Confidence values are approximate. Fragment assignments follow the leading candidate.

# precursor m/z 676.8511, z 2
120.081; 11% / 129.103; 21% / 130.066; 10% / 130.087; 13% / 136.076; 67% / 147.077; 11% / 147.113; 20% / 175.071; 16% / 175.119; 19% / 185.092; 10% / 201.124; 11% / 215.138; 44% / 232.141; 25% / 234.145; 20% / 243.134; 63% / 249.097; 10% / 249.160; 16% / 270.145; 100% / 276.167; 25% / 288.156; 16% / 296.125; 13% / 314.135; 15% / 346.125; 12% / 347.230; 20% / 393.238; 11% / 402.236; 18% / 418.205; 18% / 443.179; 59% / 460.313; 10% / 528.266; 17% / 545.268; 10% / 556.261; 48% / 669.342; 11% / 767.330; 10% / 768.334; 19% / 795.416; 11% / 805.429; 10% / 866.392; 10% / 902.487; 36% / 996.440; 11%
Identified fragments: 147.113 y1 +K, 234.145 y2 +S, 347.230 y3 +I, 460.313 y4 +I, 805.429 y7 +SEE, 902.487 y8 +P, 175.071 b2 +SS, 288.156 b3 +L, 129.103 y1-H2O, 130.087 y1-NH3, 270.145 b3-H2O, 147.077 a2, 296.125 int PSE-H2O, 314.135 int PSE, 346.125 int SEE, 443.179 int PSEE, 556.261 int PSEEI, 669.342 int PSEEII, 136.076 imm(Y)
Candidates, best first:
#1 SSLYPSEEIISK | firm
PTMs: none; Formula: C60H97N13O22; Monoisotopic mass: 1351.6871 Da; Bonds covered: 8 of 11; Source protein: Putrescine-binding periplasmic protein (potD, B4EYH9); Position in protein: 311-322; Taxon: Proteus mirabilis; Observed mass: 1351.688 Da; Order taken from the database: S6-E8

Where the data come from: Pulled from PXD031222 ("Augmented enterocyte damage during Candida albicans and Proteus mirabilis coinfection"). Species in the dataset: Candida albicans and Proteus mirabilis HI4320. Sample conditions: strain: HI4320; medium: KBM cell culture medium; treatment: none (unconditioned medium); time: 5 h. The digest was prepared with trypsin. The instrument used was Q Exactive HF.